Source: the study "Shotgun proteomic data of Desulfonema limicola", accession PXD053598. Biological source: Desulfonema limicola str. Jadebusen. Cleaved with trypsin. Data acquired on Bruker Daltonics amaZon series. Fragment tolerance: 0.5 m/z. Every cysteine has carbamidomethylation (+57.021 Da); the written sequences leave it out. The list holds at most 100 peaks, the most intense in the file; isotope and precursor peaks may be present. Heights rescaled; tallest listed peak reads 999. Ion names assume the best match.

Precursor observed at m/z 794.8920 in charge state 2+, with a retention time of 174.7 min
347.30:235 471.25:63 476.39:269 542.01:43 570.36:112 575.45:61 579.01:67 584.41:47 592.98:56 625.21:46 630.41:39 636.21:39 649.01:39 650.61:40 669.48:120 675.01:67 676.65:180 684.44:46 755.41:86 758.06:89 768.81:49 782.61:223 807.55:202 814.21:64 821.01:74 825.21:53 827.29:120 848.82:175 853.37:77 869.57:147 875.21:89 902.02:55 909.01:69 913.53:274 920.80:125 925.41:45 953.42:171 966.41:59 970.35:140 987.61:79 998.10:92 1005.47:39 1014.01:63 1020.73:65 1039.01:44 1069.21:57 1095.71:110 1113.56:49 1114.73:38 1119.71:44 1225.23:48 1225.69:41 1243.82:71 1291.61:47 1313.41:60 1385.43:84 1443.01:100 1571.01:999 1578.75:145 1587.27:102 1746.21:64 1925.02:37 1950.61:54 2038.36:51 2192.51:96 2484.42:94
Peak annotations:
913.53  b8
476.39  y4
347.30  y3
782.61  b7
807.55  y7
676.65  y6
920.80  y8
669.48  b6
570.36  b5
1095.71  b10-H2O
1443.01  b13
471.25  b4
575.45  y5
1113.56  b10
1225.69  b11-NH3
1114.73  b10 13C
Match: DPEEVVLMTVESIK [0.99]
Chemical formula: C69H117N15O25S; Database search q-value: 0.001; Protein: GAF sensor domain-containing protein (dnl_27440, A0A975B7S1); Position in protein: 23-36; Organism: Desulfonema limicola; Order taken from the database: D1-E4, S12-I13